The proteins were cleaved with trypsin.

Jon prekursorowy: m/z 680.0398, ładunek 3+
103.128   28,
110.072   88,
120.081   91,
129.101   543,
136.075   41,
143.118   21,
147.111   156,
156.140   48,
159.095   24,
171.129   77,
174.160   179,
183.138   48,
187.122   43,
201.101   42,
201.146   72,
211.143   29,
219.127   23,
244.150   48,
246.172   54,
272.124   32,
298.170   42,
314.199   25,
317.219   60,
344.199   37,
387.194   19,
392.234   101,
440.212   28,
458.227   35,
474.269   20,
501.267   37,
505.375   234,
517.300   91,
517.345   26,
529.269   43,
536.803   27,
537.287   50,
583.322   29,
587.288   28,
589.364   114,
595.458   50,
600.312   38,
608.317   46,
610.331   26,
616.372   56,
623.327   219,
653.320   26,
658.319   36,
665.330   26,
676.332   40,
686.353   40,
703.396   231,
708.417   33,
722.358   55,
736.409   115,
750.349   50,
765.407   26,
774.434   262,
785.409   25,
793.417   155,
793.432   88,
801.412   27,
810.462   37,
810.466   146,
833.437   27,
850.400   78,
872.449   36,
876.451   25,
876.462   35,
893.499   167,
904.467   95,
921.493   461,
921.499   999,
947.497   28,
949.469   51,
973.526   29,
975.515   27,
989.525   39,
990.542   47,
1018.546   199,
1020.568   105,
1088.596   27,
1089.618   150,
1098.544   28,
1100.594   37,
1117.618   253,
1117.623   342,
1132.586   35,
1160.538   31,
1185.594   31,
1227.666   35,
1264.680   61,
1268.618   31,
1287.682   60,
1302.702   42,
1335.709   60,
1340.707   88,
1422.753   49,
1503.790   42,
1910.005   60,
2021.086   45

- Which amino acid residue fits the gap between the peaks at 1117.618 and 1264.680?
  The gap is 147.062, which matches phenylalanine (F), residue mass 147.068.

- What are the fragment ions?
  147.11 -> y1+, 317.22 -> y3+, 517.30 -> y5+, 616.37 -> y6+, 703.40 -> y7+, 774.43 -> y8+, 921.50 -> y9+, 1020.57 -> y10+, 1117.62 -> y11+, 1302.70 -> y13+, 1910.01 -> y19+, 623.33 -> b6+, 736.41 -> b7+, 793.43 -> b8+, 921.49 -> b9+, 1018.55 -> b10+, 1117.62 -> b11+, 1264.68 -> b12+, 1335.71 -> b13+, 1422.75 -> b14+, 129.10 -> y1-H2O+, 1227.67 -> y12-H2O+, 120.08 -> b3-H2O++, 904.47 -> b9-NH3+, 501.27 -> b10-NH3++, 1100.59 -> b11-NH3+, 1503.79 -> b15-H2O+, 708.42 -> a7+, 893.50 -> a9+, 990.54 -> a10+, 1089.62 -> a11+, 272.12 -> internal AEA, 344.20 -> internal PVF, 110.07 -> imm(H)

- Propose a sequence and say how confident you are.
  KAGQTHLGQPVFASVAEAVK - firm, 99%

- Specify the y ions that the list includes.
  y1, y3, y5, y6, y7, y8, y9, y10, y11, y13 and y19.

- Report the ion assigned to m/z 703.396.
  Peak at m/z 703.396, assigned y7+: the last 7 residues (SVAEAVK), charge 1+.